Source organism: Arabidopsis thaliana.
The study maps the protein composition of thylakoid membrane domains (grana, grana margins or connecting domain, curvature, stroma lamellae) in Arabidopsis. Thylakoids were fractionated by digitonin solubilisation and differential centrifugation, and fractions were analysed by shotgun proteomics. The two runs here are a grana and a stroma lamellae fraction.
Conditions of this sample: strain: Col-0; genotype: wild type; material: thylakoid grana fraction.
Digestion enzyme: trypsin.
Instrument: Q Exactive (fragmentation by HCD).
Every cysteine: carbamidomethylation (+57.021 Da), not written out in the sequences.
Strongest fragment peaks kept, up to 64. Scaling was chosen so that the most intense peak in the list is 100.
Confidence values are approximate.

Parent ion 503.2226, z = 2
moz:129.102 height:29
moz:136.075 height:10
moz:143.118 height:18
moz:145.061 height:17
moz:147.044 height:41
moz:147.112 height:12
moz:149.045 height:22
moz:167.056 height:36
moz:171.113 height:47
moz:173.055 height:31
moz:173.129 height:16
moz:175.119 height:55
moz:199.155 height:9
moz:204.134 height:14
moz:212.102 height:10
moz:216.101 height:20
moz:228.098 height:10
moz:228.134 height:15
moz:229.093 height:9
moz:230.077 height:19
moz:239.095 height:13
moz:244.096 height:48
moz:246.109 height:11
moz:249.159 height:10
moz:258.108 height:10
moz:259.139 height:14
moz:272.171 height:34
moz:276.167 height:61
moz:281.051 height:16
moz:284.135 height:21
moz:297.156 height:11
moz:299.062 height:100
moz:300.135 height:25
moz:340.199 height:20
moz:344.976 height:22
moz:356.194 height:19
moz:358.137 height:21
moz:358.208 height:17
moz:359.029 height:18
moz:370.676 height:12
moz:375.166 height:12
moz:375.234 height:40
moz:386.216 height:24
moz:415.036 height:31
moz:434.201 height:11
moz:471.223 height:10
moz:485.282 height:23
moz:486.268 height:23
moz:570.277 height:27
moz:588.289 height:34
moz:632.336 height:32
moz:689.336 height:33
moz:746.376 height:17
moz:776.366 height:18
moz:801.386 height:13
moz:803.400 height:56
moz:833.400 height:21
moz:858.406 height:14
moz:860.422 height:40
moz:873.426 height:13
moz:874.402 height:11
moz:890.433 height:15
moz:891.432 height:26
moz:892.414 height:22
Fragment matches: y1+ 175.119; y2+ 272.171; y3+ 386.216; y4+ 588.289; y5+ 689.336; y6+ 776.366; b2+ 173.055; b3+ 230.077; y4-H2O+ 570.277; a2+ 145.061
Match: DGGSTW(ox)NPR
Conf.: 0.90
Mods: oxidation on W6; Intensity explained: 19%; Observed mass: 1004.431 Da